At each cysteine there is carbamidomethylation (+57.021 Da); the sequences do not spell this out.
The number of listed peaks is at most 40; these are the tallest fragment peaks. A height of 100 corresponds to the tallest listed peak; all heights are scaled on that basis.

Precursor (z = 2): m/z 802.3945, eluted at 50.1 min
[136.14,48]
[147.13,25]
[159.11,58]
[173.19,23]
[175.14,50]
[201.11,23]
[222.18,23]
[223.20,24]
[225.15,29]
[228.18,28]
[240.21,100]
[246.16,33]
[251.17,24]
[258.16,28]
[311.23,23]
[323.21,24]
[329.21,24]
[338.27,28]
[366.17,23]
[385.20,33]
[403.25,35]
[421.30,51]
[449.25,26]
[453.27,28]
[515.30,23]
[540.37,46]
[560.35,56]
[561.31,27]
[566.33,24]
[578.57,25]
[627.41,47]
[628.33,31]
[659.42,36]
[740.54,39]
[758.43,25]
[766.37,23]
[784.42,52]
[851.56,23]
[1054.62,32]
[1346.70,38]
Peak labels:
  175.14 y2 +GV
  403.25 y4 +LD
  540.37 y5 +H
  627.41 y6 +S
  740.54 y7 +L
  1054.62 y9 +WQ
  1346.70 y11 +YE
  258.16 b2 +EK
  421.30 b3 +Y
  851.56 y8-NH3
  240.21 b2-H2O
  136.14 Imm-Y
  159.11 Imm-W
Candidate: EKYEWQLSHLDGV
Probability correct: 99%
Close rivals: none
PTMs: none
Formula: C73H106N18O23
Monoisotopic mass: 1602.7678 Da
Cleavages seen: 8 of 12
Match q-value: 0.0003
From protein: Trichohyalin-plectin-homology domain-containing protein (Tb11.01.2800, Q383H7)
Measured neutral mass: 1602.774 Da

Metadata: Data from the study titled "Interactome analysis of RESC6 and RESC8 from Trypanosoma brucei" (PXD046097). This one is from Trypanosoma brucei. Sample details: strain: procyclic form 29-13; material: mitochondrial extract; extract: streptavidin pulldown of biotinylated proteins; genotype: RESC6-TurboID, RESC14 RNAi. The digest was prepared with trypsin. Fragmentation: HCD; instrument: Orbitrap Fusion Lumos. MS2 resolution: low (0.5 m/z tolerance).